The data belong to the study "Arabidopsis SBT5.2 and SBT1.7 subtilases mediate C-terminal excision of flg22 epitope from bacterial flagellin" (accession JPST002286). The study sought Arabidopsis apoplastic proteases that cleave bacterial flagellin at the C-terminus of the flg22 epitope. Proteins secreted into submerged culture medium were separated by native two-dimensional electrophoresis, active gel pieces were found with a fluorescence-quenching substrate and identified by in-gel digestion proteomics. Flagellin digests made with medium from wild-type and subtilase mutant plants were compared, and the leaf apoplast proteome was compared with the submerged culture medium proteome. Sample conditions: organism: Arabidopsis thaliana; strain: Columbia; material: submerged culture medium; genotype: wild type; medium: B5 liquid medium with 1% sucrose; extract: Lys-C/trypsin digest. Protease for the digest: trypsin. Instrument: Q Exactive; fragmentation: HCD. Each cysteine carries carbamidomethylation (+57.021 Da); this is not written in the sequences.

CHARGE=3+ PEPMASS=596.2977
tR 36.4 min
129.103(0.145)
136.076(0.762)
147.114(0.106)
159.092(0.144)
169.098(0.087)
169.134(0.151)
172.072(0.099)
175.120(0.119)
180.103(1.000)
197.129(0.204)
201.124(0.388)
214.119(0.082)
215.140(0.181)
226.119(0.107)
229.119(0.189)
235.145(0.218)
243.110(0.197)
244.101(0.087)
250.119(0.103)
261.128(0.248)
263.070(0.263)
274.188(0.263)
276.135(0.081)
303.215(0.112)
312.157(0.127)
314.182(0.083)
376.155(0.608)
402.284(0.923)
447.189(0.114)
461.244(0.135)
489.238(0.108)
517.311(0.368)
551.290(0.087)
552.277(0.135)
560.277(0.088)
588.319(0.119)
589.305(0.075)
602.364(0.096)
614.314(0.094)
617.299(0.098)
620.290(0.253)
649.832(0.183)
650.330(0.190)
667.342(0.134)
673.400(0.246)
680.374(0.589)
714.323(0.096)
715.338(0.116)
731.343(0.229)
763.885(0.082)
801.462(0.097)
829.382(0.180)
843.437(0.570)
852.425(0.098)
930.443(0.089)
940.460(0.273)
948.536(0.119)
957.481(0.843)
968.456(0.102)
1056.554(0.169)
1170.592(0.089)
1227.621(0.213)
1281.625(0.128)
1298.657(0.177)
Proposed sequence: IM(+15.99)DIAGNVNYYDVRK
Reliability: secure, 99%
Modified residues: oxidation on M2; Molecular formula: C78H123N21O25S; Mass error: -0.4 ppm; Intensity explained: 69%; Cleavages seen: 13 of 14; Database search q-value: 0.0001; Measured neutral mass: 1785.871 Da; Stretches of unproven order: I1-M2
Annotated peaks: 147.114: y1; 303.215: y2; 402.284: y3; 517.311: y4; 680.374: y5; 843.437: y6; 957.481: y7; 1056.554: y8; 1170.592: y9; 1227.621: y10; 614.314: y10++; 1298.657: y11; 649.832: y11++; 763.885: y13++; 261.128: b2; 376.155: b3; 489.238: b4; 560.277: b5; 617.299: b6; 731.343: b7; 129.103: y1-H2O; 940.460: y7-NH3; 1281.625: y11-NH3; 197.129: b2-CH4SO; 312.157: b3-CH4SO; 667.342: b7-CH4SO; 714.323: b7-NH3; 461.244: a4; 589.305: a6; 172.072: internal GN; 201.124: internal DI-CO; 214.119: internal NV; 229.119: internal DI; 243.110: internal AGN; 263.070: internal M(+15.99)D; 447.189: internal M(+15.99)DIA; 136.076: Y immonium; 650.330: y11++ isotope